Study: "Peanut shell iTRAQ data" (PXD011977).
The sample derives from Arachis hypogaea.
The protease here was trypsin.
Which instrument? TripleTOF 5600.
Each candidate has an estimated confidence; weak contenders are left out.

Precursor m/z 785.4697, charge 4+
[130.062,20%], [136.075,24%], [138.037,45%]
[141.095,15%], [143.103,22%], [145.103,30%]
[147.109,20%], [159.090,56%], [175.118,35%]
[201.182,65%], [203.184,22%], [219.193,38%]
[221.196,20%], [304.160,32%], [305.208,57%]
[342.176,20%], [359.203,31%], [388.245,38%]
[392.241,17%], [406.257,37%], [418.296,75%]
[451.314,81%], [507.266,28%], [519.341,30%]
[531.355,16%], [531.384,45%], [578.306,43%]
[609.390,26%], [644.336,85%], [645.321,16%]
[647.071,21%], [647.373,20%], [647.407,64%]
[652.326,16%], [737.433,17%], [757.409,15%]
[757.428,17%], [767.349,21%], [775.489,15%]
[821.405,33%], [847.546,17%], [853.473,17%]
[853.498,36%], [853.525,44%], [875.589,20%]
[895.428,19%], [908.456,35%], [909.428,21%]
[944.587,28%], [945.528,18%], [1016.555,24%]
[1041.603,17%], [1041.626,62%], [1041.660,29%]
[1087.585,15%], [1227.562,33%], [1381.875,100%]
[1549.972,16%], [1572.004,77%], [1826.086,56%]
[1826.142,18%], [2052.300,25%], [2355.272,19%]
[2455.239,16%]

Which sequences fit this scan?
(itraq8)-K(itraq8)K(itraq8)PDPAIYLLAASTLGVEPSR [high]

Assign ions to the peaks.
136.075 -> imm Y | 175.118 -> y1 | 342.176 -> y3-NH3 | 359.203 -> y3 | 609.390 -> b8+++ | 644.336 -> y6 | 647.071 -> b9+++ | 757.428 -> y7 | 775.489 -> b6++ | 1016.555 -> y10 | 1087.585 -> y11 | 1381.875 -> b4 | 1549.972 -> b6 | 1826.142 -> b8 | 2052.300 -> b10

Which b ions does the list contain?
b4, b6, b8, b9 and b10.

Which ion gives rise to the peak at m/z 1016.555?
m/z 1016.555 is assigned as y10, that is, the last 10 residues (ASTLGVEPSR), charge 1+.

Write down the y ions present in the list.
y1, y3, y6, y7, y10 and y11.